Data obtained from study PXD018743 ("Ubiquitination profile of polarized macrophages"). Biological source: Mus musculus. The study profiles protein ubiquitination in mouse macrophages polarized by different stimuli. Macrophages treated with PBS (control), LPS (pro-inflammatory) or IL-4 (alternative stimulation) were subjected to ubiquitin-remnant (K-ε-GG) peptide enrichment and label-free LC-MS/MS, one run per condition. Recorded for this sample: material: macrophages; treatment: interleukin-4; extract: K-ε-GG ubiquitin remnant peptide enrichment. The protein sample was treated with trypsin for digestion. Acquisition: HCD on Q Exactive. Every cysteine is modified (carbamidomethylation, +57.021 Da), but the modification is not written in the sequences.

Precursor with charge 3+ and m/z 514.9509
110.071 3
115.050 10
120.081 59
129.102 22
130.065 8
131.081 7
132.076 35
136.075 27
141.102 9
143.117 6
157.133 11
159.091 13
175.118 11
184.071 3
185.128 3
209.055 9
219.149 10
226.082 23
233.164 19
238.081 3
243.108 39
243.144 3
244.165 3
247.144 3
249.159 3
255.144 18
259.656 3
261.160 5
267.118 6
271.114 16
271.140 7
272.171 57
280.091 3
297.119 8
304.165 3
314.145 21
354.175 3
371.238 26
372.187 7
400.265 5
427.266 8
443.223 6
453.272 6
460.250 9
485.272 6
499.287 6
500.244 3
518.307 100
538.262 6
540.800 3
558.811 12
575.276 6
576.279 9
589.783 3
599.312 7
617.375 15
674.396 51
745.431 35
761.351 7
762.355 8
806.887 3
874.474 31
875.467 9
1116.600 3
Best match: NQALK(+114.04)EAGVFVPR - 99%
Calculated monoisotopic mass: 1541.8314 Da | Backbone bonds with an ion: 11 of 12 | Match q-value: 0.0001 | From protein: ATP-citrate synthase (Acly, Q91V92) | Residues: 766-778 | Order taken from the database: N1-Q2
Assigned peaks: Imm-F 120.081; int. AL-CO 157.133; y1 175.118; int. AL 185.128; int. VF-CO 219.149; b2-NH3 226.082; b2 243.108; int. VF 247.144; y2-NH3 255.144; y4 2+ 259.656; y2 272.171; b3-NH3 297.119; int. GVF 304.165; b3 314.145; int. K(+114.04)E-H2O 354.175; y3 371.238; int. K(+114.04)E 372.187; int. ALK(+114.04) 427.266; int. K(+114.04)EA 443.223; int. LK(+114.04)E 485.272; int. K(+114.04)EAG 500.244; y4 518.307; y9 2+ 558.811; y5 617.375; y6 674.396; y7 745.431; y8 874.474